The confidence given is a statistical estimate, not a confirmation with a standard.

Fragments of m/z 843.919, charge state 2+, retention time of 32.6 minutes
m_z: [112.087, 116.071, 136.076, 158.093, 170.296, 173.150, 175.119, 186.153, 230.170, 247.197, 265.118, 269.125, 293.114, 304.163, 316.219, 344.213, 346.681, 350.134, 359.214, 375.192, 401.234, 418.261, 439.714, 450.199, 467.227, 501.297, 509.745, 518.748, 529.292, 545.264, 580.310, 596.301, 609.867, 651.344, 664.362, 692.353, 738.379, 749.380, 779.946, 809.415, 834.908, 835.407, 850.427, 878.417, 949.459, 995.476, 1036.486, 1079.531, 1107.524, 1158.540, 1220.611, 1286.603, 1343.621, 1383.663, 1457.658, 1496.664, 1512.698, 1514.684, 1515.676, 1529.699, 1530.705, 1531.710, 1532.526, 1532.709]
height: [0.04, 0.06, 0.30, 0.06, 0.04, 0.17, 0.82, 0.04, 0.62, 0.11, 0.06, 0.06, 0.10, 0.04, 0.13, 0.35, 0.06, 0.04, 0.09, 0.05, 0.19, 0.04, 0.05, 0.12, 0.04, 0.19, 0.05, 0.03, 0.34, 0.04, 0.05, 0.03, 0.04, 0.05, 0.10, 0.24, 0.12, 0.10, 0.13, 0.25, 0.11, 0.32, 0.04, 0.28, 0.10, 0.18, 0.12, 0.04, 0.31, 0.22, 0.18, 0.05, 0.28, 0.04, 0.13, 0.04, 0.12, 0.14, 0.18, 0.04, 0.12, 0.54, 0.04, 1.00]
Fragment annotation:
mz,ion
175.119,y_1
304.163,y_2
467.227,y_3
580.310,y_4
651.344,y_5
738.379,y_6
809.415,y_7
995.476,y_9
1158.540,y_10
1286.603,y_11
1343.621,y_12
344.213,b_1
401.234,b_2
529.292,b_3
692.353,b_4
749.380,b_5
878.417,b_6
949.459,b_7
1036.486,b_8
1107.524,b_9
1220.611,b_10
1383.663,b_11
1512.698,b_12
158.093,y_1-17
450.199,y_3-17
316.219,a_1
501.297,a_3
664.362,a_4
850.427,a_6
1079.531,a_9
834.908,precursor-18(2+)
835.407,precursor-17(2+)
265.118,internal-YE-28
293.114,internal-YE
350.134,internal-YGE
112.087,R-17 immonium
136.076,Y immonium
230.170,intact tag
Call: (+229.16)-NGQYGEASALYER
Posterior probability: 99%
PTMs: a TMT 6/10/11-plex tag on the N-terminus
Elemental formula: C70[13C]4H112N19[15N]O25
From protein: Mitochondrial import receptor subunit TOM34 (Tomm34, Q3KRD5)
Protein positions: 22-34
Order not fixed by the main ion series: none

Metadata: Material from Rattus norvegicus was analysed. Thermal proteome profiling is applied to tissues from animals dosed with the histone deacetylase inhibitor panobinostat, and to whole blood, to map proteome-wide thermal stability and organ-specific target and off-target engagement. Samples heated across a temperature range are multiplexed with TMT10 labels, so each run holds several temperature points. Heated tissue or blood lysates processed with modified SP3, trypsin digestion, TMT10 labelling; shotgun LC-MS/MS on Q Exactive and Orbitrap Fusion Lumos. Peptides were generated by digestion with trypsin. Peptides were fragmented with HCD.